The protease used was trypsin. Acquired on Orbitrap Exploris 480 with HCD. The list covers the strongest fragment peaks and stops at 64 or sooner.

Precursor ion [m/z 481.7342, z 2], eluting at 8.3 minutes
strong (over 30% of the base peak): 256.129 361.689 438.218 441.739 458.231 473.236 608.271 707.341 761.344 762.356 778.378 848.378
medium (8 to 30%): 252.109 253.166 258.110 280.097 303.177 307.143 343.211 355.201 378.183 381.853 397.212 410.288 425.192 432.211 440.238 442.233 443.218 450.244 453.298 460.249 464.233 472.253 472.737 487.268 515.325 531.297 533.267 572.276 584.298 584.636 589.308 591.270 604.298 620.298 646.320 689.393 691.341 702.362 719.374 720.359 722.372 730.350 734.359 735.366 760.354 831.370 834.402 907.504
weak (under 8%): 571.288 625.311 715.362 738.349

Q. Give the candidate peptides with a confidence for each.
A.
1. SPAVTEAC[+57.0215]K 99%

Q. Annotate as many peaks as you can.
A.
y7-NH3	761.344
y5	608.271
y7	778.378
b3	256.129
y8 2+	438.218
y6	707.341
y3	378.183
y2	307.143
b4	355.201